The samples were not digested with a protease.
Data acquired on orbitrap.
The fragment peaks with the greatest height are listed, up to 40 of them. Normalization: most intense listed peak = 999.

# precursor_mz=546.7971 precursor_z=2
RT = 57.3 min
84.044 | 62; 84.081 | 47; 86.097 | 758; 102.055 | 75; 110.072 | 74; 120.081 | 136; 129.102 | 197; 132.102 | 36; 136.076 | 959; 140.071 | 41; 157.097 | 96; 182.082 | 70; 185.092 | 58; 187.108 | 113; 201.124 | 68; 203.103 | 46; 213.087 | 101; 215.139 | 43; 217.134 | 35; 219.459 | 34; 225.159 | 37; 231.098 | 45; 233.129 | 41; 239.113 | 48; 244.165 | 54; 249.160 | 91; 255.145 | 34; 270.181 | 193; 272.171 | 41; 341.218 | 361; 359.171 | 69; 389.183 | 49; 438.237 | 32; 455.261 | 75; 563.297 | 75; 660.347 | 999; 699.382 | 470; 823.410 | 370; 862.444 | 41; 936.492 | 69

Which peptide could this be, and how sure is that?
GVIYPYQPR
Chance of being right: 0.99

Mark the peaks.
m/z 272.17: y2
m/z 563.30: y4
m/z 660.35: y5
m/z 823.41: y6
m/z 936.49: y7
m/z 157.10: b2
m/z 270.18: b3
m/z 255.15: y2-NH3
m/z 129.10: a2
m/z 389.18: int PYQ
m/z 84.04: Imm-Q-NH3
m/z 86.10: Imm-L/I
m/z 136.08: Imm-Y